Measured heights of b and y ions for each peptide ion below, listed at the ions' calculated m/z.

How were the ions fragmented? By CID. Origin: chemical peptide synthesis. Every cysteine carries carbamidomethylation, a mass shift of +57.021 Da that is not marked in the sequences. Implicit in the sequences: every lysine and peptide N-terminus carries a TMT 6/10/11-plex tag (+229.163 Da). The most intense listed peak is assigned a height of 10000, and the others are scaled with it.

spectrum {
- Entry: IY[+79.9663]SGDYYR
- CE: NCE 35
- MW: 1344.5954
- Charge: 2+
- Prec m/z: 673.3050
m/z, rel_int, ion
338.182, 500, y2
343.254, 600, b1
501.246, 8901, y3
502.181, 1899, y7(2+)
586.284, 500, b2
616.273, 400, y4
730.337, 400, b4
760.326, 300, y6
845.364, 10000, b5
1003.356, 900, y7
1008.428, 1801, b6
1171.491, 1300, b7
}

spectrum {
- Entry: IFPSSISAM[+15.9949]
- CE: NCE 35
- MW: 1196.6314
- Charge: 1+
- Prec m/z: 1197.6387
m/z, rel_int, ion
343.254, 400, b1
490.323, 3899, b2
524.238, 100, y5
587.375, 200, b3
674.407, 1100, b4
708.323, 2200, y7
761.440, 3899, b5
855.392, 3601, y8
874.524, 7202, b6
961.556, 4900, b7
1032.593, 10000, b8
}

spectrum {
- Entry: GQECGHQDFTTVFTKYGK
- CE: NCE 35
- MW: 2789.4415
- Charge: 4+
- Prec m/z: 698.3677
m/z, rel_int, ion
287.192, 200, b1
376.276, 1801, y1
415.250, 500, b2
433.297, 1200, y2
434.272, 300, y7(3+)
449.706, 2100, b6(2+)
467.955, 100, y8(3+)
477.313, 900, y4(2+)
513.735, 4600, b7(2+)
527.837, 1600, y5(2+)
544.293, 2000, b3
550.660, 500, y10(3+)
571.248, 7202, b8(2+)
589.003, 400, y11(3+)
596.361, 2200, y3
601.371, 7300, y6(2+)
631.689, 800, y12(3+)
644.783, 3899, b9(2+)
650.905, 3701, y7(2+)
677.375, 6802, y13(3+)
701.429, 400, y8(2+)
704.323, 1100, b4
732.370, 400, b15(3+)
745.830, 500, b11(2+)
749.726, 1100, y15(3+)
751.953, 7900, y9(2+)
761.345, 3401, b5
786.724, 2000, b16(3+)
792.740, 100, y16(3+)
795.364, 500, b12(2+)
805.732, 200, b17(3+)
825.487, 7300, y10(2+)
835.426, 300, y17(3+)
868.899, 600, b13(2+)
883.000, 10000, y11(2+)
898.404, 2200, b6
919.422, 300, b14(2+)
947.030, 5498, y12(2+)
953.618, 500, y4
1015.559, 200, y13(2+)
1026.462, 300, b7
1044.070, 200, y14(2+)
1054.666, 400, y5
1141.489, 200, b8
1201.734, 400, y6
}

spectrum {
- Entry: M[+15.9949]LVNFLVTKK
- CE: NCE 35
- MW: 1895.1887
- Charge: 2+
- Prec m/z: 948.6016
m/z, rel_int, ion
376.276, 5864, y1
377.206, 2069, b1
490.290, 2413, b2
523.871, 1724, y5(2+)
589.358, 4827, b3
597.405, 1379, y6(2+)
654.426, 1379, y7(2+)
703.401, 4482, b4
733.534, 6206, y2
760.502, 4827, y9(2+)
760.967, 4138, b9(2+)
834.581, 7588, y3
850.469, 1379, b5
933.650, 8276, y4
963.553, 1724, b6
1046.734, 3447, y5
1062.622, 4482, b7
1163.670, 1379, b8
1193.802, 3794, y6
1307.845, 10000, y7
1406.914, 3103, y8
1519.998, 3103, y9
1520.927, 4482, b9
}

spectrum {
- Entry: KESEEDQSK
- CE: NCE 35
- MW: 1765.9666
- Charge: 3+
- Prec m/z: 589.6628
m/z, rel_int, ion
294.218, 1538, b1(2+)
353.700, 385, y4(2+)
358.739, 4231, b2(2+)
376.276, 4614, y1
402.255, 1923, b3(2+)
418.222, 385, y5(2+)
463.308, 3076, y2
466.776, 5000, b4(2+)
482.743, 1923, y6(2+)
526.259, 1538, y7(2+)
531.298, 10000, b5(2+)
652.840, 3845, b7(2+)
696.356, 2307, b8(2+)
706.393, 3076, y4
716.471, 385, b2
835.436, 1923, y5
932.545, 385, b4
1051.510, 1154, y7
1176.615, 769, b6
}

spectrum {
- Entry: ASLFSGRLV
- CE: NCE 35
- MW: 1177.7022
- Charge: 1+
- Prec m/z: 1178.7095
m/z, rel_int, ion
388.239, 1000, b2
444.293, 200, y4
501.323, 2200, b3
531.325, 400, y5
648.392, 4299, b4
678.393, 700, y6
735.424, 2300, b5
791.477, 1300, y7
792.445, 1400, b6
878.509, 600, y8
948.546, 10000, b7
1061.630, 5098, b8
}

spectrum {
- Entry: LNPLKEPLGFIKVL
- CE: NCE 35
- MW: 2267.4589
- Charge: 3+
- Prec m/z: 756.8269
m/z, rel_int, ion
343.254, 1400, b1
457.297, 2200, b2
512.850, 2500, b5(2+)
554.350, 300, b3
558.373, 100, y8(2+)
577.371, 10000, b6(2+)
588.428, 1600, y3
625.897, 1700, b7(2+)
667.434, 600, b4
682.439, 4800, b8(2+)
701.512, 1200, y4
710.950, 2400, b9(2+)
784.484, 2200, b10(2+)
801.523, 1400, y10(2+)
841.026, 2000, b11(2+)
848.581, 1500, y5
858.065, 300, y11(2+)
905.602, 3201, y6
906.592, 7798, y12(2+)
963.613, 5098, y13(2+)
1018.686, 800, y7
1019.655, 1400, b12(2+)
1024.692, 300, b5
1069.189, 100, b13(2+)
1115.739, 5498, y8
1153.734, 900, b6
1244.782, 900, y9
1363.871, 100, b8
}

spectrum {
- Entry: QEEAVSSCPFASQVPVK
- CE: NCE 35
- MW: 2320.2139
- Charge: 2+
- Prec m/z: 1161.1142
m/z, rel_int, ion
358.229, 300, b1
376.276, 1700, y1
475.344, 200, y2
487.271, 800, b2
572.397, 10000, y3
616.314, 2200, b3
671.465, 1400, y4
687.351, 3301, b4
786.419, 4199, b5
799.524, 400, y5
873.452, 1700, b6
886.556, 1899, y6
957.593, 900, y7
960.484, 1000, b7
982.503, 500, y16(2+)
1104.661, 500, y8
1120.514, 2800, b8
1201.714, 2900, y9
1217.567, 100, b9
1361.745, 1000, y10
1364.635, 900, b10
1435.672, 1400, b11
1448.777, 800, y11
1522.704, 500, b12
1535.809, 2400, y12
1634.877, 800, y13
1650.763, 1300, b13
1705.914, 600, y14
1749.832, 3701, b14
1834.957, 200, y15
1945.953, 600, b16
1964.000, 200, y16
}